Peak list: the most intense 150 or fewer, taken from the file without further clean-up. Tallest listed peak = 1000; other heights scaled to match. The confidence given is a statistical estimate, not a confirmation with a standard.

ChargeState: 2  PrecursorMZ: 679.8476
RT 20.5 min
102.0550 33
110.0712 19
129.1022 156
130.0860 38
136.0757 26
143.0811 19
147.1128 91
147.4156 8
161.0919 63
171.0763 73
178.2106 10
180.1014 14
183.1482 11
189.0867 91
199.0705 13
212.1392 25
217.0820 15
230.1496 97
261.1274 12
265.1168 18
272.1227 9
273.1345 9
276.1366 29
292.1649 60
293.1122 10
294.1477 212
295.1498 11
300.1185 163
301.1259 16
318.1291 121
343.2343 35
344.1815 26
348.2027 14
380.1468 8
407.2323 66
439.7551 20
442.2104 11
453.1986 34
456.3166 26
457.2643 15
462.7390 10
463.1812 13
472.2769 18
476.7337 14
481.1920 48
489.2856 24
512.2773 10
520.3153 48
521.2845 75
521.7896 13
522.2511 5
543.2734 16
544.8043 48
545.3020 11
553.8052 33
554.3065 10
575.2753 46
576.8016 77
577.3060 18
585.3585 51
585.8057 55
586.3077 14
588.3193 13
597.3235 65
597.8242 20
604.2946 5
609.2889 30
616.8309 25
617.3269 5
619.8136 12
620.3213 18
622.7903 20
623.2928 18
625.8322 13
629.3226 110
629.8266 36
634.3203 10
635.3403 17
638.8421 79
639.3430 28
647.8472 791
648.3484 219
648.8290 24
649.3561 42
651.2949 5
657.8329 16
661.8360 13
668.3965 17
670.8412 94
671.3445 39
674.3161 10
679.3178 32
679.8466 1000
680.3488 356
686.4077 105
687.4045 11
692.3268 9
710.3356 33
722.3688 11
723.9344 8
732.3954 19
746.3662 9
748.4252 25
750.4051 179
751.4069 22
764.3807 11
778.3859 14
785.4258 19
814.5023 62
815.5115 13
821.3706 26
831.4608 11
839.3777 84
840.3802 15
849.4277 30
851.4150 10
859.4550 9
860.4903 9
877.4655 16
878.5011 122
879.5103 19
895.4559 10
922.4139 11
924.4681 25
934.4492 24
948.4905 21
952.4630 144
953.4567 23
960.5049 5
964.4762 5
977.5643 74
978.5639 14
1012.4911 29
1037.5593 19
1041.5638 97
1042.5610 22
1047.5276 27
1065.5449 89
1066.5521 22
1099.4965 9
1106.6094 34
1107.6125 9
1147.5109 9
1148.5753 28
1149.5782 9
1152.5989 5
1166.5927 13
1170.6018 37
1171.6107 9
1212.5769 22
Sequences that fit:
1) TSEYKTEIIM(ox)K (almost certain)
PTMs: oxidation on M10; Monoisotopic mass: 1357.6799 Da; Precursor error: +0.5 ppm; Share of listed intensity explained: 87%; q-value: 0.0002; Precursor neutral mass: 1357.681 Da; Residues whose order the peaks leave open: none
Explained peaks: 679.8466 is prec(2+); 647.8472 is prec-64(2+); 680.3488 is prec(2+) 13C; 648.3484 is prec-64(2+) 13C; 294.1477 is y2; 750.4051 is y6; 300.1185 is b3-18; 129.1022 is y1-18; 952.4630 is b8; 878.5011 is y7; 318.1291 is b3; 629.3226 is y10(2+); 686.4077 is y6-64; 230.1496 is y2-64; 1041.5638 is y8; 670.8412 is prec-18(2+); 189.0867 is b2; 147.1128 is y1; 1065.5449 is b9; 839.3777 is b7; 576.8016 is y9-18(2+); 521.2845 is y8(2+); 977.5643 is y8-64; 171.0763 is b2-18; 407.2323 is y3; 597.3235 is y10-64(2+); 161.0919 is a2; 814.5023 is y7-64; 292.1649 is YK internal; 585.8057 is y9(2+); 585.3585 is y5-64; 481.1920 is b4; 520.3153 is y4; 671.3445 is prec-18(2+) 13C; 130.0860 is y1-17; 1170.6018 is y9; 629.8266 is y10(2+) 13C; 343.2343 is y3-64; 1106.6094 is y9-64; 453.1986 is a4; 553.8052 is y9-64(2+); 102.0550 is imm(E); 710.3356 is b6; 609.2889 is b5; 276.1366 is y2-18; 1148.5753 is b10-64; 1047.5276 is b9-18; 136.0757 is imm(Y); 344.1815 is TEI internal; 821.3706 is b7-18; 456.3166 is y4-64; 924.4681 is a8; 489.2856 is y8-64(2+); 934.4492 is b8-18; 953.4567 is b8 13C; 1212.5769 is b10; 1042.5610 is y8 13C; 1066.5521 is b9 13C; 751.4069 is y6 13C; 439.7551 is y7(2+); 597.8242 is y10-64(2+) 13C; 1037.5593 is a9; 879.5103 is y7 13C; 732.3954 is y6-18; 620.3213 is y10-18(2+); 577.3060 is y9-18(2+) 13C; 265.1168 is EY-28 internal; 472.2769 is KTEI internal; 301.1259 is b3-18 13C; 217.0820 is SE internal; 840.3802 is b7 13C; 457.2643 is TEII internal; 586.3077 is y9(2+) 13C; 978.5639 is y8-64 13C; 476.7337 is b8(2+); 199.0705 is SE-18 internal; 521.7896 is y8(2+) 13C; 463.1812 is b4-18; 815.5115 is y7-64 13C; 261.1274 is IM(ox) internal; 687.4045 is y6-64 13C; 295.1498 is y2 13C; 512.2773 is y8-18(2+); 554.3065 is y9-64(2+) 13C; 293.1122 is EY internal; 1171.6107 is y9 13C; 860.4903 is y7-18; 692.3268 is b6-18; 1149.5782 is b10-64 13C; 1107.6125 is y9-64 13C; 380.1468 is SEY internal; 1152.5989 is y9-18; 522.2511 is EYKT internal

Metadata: Sample details: run type: standard; material: synthetic tryptic peptide pool. Instrument = Orbitrap Fusion ETD; fragmentation = HCD. The sample consists of synthetic peptides.